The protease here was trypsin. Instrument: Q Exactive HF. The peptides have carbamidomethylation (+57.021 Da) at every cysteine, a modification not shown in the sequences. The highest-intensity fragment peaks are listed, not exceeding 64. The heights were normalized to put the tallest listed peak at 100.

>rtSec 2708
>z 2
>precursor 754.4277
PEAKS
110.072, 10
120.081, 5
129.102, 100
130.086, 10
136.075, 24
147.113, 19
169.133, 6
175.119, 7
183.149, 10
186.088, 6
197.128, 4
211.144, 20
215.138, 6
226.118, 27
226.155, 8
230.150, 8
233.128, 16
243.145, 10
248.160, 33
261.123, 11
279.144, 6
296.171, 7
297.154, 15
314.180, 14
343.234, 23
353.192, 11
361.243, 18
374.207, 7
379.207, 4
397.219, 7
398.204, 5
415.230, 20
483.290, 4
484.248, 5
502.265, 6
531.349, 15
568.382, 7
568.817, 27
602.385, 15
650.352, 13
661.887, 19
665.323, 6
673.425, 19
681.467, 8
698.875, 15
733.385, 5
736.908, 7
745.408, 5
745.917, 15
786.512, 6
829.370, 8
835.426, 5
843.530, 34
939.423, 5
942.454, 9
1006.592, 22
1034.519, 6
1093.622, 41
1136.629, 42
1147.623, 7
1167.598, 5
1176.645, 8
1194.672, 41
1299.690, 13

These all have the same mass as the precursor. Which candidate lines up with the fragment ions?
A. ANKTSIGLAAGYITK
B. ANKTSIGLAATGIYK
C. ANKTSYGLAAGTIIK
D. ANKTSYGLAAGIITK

D, peptide ANKTSYGLAAGIITK. Series b and y, matched ions: 12 for A, 9 for B, 17 for C and 20 for D.

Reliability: near certain, 99%
Peaks accounted for:
  147.113 y1
  248.160 y2
  361.243 y3
  531.349 y5
  602.385 y6
  673.425 y7
  786.512 y8
  843.530 y9
  1006.592 y10
  1093.622 y11
  1194.672 y12
  661.887 y13++
  186.088 b2
  314.180 b3
  415.230 b4
  502.265 b5
  665.323 b6
  835.426 b8
  1034.519 b11
  1147.623 b12
  129.102 y1-H2O
  130.086 y1-NH3
  230.150 y2-H2O
  343.234 y3-H2O
  1176.645 y12-H2O
  296.171 b3-H2O
  297.154 b3-NH3
  397.219 b4-H2O
  398.204 b4-NH3
  484.248 b5-H2O
  745.408 parent-H2O++
  745.917 parent-NH3++
  197.128 internal IT-H2O
  215.138 internal IT
  243.145 internal NK
  136.075 Y immonium